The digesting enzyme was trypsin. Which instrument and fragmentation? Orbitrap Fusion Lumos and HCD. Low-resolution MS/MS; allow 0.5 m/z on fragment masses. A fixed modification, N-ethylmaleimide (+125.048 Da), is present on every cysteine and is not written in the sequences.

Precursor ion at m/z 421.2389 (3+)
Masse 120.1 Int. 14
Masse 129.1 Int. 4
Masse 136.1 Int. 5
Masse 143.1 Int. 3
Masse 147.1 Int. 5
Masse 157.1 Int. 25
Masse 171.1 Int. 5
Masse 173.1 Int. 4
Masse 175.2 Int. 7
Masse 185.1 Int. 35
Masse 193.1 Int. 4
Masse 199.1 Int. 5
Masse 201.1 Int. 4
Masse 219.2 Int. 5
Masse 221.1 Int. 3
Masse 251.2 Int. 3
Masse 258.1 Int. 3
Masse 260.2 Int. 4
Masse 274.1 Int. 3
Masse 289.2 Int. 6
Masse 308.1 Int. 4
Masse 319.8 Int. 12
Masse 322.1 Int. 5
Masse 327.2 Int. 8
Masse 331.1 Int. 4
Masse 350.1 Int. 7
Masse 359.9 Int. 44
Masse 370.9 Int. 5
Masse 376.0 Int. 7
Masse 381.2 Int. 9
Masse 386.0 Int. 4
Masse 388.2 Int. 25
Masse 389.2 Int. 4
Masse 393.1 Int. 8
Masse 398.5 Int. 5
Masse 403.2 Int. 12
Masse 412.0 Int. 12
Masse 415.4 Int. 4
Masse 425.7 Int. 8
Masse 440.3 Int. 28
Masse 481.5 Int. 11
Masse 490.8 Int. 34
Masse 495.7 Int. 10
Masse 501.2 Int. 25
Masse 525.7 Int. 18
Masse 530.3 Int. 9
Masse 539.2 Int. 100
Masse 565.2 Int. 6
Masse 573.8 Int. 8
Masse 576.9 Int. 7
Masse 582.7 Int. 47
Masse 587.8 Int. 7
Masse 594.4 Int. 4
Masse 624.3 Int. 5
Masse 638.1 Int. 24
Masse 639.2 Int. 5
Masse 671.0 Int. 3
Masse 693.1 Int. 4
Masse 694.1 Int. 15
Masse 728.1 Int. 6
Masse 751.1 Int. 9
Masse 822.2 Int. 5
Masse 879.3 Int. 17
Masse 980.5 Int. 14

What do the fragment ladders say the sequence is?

Neutral mass 1260.695 Da (precursor m/z 421.2389, 3+).

y series, reading in from the C-terminus, initial value water plus a proton (19.018):
y1 175.2: +156.2 = R
y2 274.1: +98.9 = V
y3 331.1: +57.0 = G
y4 388.2: +57.1 = G
y5 501.2: +113.0 = L/I
y6 638.1: +136.9 = H
y7 751.1: +113.0 = L/I
y8 822.2: +71.1 = A
y9 879.3: +57.1 = G
y10 980.5: +101.2 = T
From the last y ion to the whole peptide (MH+): 281.2 = residues not identified by this step

b-ion ladder, read starting at the N-terminus, from a single proton (1.007):
b2 185.1: +184.1 = a gap consistent with A + L/I, or P + S
b(n) 624.3: +439.2 = residues not identified by this step

Joining the ladders at b 185.1 and y 980.5: 97.1 = P

Putting the steps together: [184.1 Da]PTGALHLGGVR. This is not a full sequence. Each L may be isoleucine.

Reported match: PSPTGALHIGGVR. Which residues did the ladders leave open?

184.1 = PS (calculated 184.085)
Calculated mass 1260.694 Da; observed 1260.695 Da.

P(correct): 99%
Fragment ions: 157.1 [y1-H2O or a2] | 175.2 [y1] | 185.1 [b2] | 274.1 [y2] | 319.8 [y6²⁺] | 331.1 [y3] | 359.9 [y11³⁺] | 376.0 [y7²⁺] | 381.2 [b8²⁺] | 388.2 [y4] | 389.2 [y4+i] | 412.0 [y8²⁺ or a5] | 440.3 [y9²⁺] | 490.8 [y10²⁺] | 501.2 [y5] | 530.3 [y11-H2O²⁺] | 539.2 [y11²⁺] | 573.8 [y12-H2O²⁺] | 582.7 [y12²⁺] | 624.3 [b7] | 638.1 [y6] | 639.2 [y6+i] | 751.1 [y7] | 822.2 [y8] | 879.3 [y9] | 980.5 [y10]